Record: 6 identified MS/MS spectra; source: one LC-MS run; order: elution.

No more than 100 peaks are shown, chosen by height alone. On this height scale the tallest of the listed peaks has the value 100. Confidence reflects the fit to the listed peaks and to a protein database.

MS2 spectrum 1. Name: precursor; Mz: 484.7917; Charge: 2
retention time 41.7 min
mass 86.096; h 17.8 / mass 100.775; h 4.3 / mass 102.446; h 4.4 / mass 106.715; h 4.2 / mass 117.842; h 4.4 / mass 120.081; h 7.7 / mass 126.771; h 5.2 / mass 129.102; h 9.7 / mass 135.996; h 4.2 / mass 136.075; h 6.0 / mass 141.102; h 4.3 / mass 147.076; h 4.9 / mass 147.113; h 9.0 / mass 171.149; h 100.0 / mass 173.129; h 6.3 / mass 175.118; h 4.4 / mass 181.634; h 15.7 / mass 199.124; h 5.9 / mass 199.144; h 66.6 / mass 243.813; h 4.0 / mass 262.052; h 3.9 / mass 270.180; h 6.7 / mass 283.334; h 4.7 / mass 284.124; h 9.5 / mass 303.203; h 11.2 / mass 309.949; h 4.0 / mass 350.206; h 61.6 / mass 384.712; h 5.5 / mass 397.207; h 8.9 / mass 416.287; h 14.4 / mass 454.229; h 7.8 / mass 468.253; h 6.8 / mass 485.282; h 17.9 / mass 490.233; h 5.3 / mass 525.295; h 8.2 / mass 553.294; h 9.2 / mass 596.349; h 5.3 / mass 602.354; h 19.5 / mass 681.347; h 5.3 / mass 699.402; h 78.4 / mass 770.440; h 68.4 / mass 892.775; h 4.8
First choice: VVAPGEIGVK
P(correct): 99%
Competing matches: none in contention
Monoisotopic mass: 967.5702 Da
Peak assignments: imm(L/I) at 86.096; y1-H2O at 129.102; y1 at 147.113; a2 at 171.149; b2 at 199.144; b3 at 270.180; PGE internal at 284.124; y3 at 303.203; y7++ at 350.206; PGEI internal at 397.207; y4 at 416.287; PGEIG internal at 454.229; b6 at 553.294; y6 at 602.354; y7 at 699.402; y8 at 770.440

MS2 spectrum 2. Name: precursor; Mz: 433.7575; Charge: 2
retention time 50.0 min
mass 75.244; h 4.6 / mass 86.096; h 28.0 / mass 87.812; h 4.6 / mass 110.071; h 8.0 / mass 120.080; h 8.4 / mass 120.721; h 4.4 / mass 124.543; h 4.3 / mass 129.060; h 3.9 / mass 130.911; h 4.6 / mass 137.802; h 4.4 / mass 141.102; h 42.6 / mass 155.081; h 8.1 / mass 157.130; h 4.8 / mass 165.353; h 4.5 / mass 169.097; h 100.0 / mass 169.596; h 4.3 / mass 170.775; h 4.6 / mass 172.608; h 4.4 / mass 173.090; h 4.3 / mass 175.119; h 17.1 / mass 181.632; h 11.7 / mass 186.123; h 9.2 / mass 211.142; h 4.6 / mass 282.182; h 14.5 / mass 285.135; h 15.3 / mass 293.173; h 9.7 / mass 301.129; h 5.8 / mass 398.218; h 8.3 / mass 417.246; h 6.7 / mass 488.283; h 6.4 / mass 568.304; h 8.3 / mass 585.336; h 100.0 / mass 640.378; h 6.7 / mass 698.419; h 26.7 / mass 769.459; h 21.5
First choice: PALPALER
P(correct): 99%
Competing matches: none in contention
Monoisotopic mass: 865.5022 Da
Peak assignments: imm(L/I) at 86.096; a2 at 141.102; b2 at 169.097; y1 at 175.119; LP internal at 211.142; b3 at 282.182; y5++ at 293.173; y3 at 417.246; y4 at 488.283; y5-NH3 at 568.304; y5 at 585.336; y6 at 698.419; y7 at 769.459

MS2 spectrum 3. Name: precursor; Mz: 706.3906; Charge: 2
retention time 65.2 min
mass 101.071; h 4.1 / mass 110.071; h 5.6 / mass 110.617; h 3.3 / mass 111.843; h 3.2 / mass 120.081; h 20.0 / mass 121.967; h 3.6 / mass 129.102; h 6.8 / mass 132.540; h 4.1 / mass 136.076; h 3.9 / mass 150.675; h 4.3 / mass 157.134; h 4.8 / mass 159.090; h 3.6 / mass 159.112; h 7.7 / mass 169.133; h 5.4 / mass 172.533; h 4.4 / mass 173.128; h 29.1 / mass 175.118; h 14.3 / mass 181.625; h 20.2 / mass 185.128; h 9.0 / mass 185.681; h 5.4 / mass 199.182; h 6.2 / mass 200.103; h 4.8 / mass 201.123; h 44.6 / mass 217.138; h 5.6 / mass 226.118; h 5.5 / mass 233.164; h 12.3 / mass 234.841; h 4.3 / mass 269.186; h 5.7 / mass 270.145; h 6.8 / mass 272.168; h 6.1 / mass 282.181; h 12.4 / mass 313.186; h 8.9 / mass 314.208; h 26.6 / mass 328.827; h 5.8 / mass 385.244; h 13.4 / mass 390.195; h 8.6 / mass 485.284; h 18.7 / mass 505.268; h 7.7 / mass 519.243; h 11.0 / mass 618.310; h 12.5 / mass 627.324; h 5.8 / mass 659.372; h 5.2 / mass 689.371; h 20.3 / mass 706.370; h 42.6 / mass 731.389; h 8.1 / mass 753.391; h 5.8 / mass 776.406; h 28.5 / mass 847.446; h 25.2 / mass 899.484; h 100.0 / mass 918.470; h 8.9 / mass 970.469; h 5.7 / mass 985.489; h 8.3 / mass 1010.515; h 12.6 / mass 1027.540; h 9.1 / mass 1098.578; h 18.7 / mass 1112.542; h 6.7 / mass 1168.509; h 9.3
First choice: SLIAQPALVENEK
P(correct): 99%
Competing matches: none in contention
Monoisotopic mass: 1410.7718 Da
Peak assignments: imm(Q) at 101.071; y1-H2O at 129.102; IA-CO internal at 157.134; a2 at 173.128; IA internal at 185.128; AQ internal at 200.103; b2 at 201.123; QP internal at 226.118; PAL internal at 282.181; IAQ internal at 313.186; b3 at 314.208; b4 at 385.244; y3 at 390.195; y9-H2O++ at 505.268; y4 at 519.243; y5 at 618.310; y6 at 731.389; y8 at 899.484; y9-NH3 at 1010.515; y9 at 1027.540; y10 at 1098.578

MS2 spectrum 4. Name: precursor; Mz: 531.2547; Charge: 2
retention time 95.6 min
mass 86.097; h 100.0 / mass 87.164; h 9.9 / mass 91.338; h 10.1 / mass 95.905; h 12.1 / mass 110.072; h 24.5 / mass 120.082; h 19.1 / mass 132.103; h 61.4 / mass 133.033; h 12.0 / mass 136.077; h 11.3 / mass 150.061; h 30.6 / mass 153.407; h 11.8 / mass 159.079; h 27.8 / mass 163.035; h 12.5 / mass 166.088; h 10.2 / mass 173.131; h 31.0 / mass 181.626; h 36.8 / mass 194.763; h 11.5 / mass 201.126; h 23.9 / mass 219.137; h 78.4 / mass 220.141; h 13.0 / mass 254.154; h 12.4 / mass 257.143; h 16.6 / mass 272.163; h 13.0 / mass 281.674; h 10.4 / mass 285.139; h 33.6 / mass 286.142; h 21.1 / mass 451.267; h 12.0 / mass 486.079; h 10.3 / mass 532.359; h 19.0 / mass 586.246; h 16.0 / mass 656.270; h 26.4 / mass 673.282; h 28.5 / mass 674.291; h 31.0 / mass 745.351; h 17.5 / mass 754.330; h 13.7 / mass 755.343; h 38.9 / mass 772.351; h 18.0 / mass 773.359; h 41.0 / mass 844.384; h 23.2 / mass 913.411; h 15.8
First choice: HFWDSVASL
P(correct): 99%
Competing matches: none in contention
Monoisotopic mass: 1060.4978 Da
Peak assignments: imm(L/I) at 86.097; imm(H) at 110.072; imm(F) at 120.082; y1 at 132.103; AS internal at 159.079; y2-H2O at 201.126; y2 at 219.137; y2 isotope at 220.141; a2 at 257.143; y3-H2O at 272.163; b2 at 285.139; b4 at 586.246; b5 at 673.282; b6 at 772.351

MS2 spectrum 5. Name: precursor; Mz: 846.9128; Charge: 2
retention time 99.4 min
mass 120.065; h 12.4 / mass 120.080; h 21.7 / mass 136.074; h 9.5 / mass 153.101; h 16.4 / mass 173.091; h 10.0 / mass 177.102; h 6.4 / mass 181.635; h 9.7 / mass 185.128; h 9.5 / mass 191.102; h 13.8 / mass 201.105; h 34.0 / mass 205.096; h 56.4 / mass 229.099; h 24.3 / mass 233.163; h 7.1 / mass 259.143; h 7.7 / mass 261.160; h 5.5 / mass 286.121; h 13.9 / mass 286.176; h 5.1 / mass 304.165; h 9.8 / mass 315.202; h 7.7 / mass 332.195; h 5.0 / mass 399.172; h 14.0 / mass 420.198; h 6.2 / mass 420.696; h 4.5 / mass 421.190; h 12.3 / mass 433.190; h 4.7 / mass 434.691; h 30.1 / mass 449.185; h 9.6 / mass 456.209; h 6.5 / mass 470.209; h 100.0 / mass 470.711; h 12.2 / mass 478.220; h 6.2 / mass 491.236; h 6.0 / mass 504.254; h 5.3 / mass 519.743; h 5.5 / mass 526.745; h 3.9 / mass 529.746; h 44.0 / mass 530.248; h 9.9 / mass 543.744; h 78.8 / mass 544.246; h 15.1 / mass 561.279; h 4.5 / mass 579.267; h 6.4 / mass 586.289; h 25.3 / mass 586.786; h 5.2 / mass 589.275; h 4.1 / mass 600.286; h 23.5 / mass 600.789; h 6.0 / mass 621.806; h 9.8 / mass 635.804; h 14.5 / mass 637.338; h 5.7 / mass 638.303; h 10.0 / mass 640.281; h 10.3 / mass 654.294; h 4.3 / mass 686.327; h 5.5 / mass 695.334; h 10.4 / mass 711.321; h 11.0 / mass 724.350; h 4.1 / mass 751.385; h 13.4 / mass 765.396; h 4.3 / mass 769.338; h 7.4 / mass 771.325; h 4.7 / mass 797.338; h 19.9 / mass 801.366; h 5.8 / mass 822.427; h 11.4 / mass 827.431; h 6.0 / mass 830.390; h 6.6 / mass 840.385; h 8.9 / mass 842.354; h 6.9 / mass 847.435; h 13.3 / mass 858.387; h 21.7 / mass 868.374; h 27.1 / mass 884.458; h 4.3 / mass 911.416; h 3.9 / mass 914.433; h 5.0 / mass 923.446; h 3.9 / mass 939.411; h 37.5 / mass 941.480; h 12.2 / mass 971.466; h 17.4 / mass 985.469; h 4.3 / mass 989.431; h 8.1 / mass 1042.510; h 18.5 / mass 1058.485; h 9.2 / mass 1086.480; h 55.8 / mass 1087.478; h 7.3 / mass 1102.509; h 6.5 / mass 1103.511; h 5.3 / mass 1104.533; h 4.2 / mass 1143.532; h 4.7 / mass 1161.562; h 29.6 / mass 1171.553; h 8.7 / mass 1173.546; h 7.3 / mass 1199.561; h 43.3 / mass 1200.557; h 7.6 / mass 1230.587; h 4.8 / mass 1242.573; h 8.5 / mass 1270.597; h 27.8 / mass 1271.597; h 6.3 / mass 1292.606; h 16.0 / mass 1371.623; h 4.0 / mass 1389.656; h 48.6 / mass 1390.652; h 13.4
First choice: FGVPMGYGGPHAAFLAT
P(correct): 99%
Competing matches: none in contention
Monoisotopic mass: 1691.8130 Da
Peak assignments: y1 at 120.065; imm(F) at 120.080; imm(Y) at 136.074; y2-H2O at 173.091; a2 at 177.102; y2 at 191.102; b2 at 205.096; PMG internal at 286.121; y3-H2O at 286.176; b3 at 304.165; AFL internal at 332.195; PMGY internal at 449.185; a6 at 561.279; b6 at 589.275; y8 at 827.431; y9 at 884.458; y10 at 941.480; y11 at 1104.533; y12 at 1161.562; b13 at 1242.573; y13 at 1292.606; b14-H2O at 1371.623

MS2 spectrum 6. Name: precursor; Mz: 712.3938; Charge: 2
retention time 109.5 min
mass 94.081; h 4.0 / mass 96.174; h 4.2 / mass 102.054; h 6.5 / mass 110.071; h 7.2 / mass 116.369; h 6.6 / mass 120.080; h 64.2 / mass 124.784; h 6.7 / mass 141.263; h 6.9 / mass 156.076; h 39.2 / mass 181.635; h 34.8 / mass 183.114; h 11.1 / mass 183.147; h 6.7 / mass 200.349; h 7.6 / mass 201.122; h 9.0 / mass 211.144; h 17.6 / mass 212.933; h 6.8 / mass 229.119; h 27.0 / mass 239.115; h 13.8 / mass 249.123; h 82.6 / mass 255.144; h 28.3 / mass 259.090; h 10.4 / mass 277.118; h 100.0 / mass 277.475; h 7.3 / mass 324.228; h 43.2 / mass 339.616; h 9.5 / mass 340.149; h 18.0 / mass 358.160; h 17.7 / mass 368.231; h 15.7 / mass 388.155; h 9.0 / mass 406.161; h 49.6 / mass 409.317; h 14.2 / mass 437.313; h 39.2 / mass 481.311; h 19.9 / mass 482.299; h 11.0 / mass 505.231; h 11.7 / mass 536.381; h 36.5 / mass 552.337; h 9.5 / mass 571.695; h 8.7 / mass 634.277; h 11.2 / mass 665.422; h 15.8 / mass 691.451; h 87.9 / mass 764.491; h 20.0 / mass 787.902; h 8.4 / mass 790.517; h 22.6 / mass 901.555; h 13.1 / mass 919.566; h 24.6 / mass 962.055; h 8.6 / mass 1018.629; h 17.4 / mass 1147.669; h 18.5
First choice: FEEVEVPLLIVH
P(correct): 99%
Competing matches: none in contention
Monoisotopic mass: 1422.7759 Da
Peak assignments: imm(E) at 102.054; imm(H) at 110.071; imm(F) at 120.080; y1 at 156.076; PL-CO internal at 183.147; EV-CO internal at 201.122; PL internal at 211.144; EV internal at 229.119; a2 at 249.123; y2 at 255.144; b2 at 277.118; PLL internal at 324.228; EEV-H2O internal at 340.149; EEV internal at 358.160; y3 at 368.231; b3-H2O at 388.155; b3 at 406.161; PLLI internal at 437.313; y4 at 481.311; b4 at 505.231; PLLIV internal at 536.381; b5 at 634.277; y6 at 691.451; y7 at 790.517; y8-H2O at 901.555; y8 at 919.566; y9 at 1018.629; y10 at 1147.669

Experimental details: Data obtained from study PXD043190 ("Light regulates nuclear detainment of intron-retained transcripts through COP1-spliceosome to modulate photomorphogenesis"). The sample analysed here came from Arabidopsis thaliana. The sample: genotype: DCS2 overexpression (YFP tag); treatment: immunoprecipitation bait DCS2 (YFP tag). Protease: trypsin. Instrument = Orbitrap Fusion; fragmentation = HCD.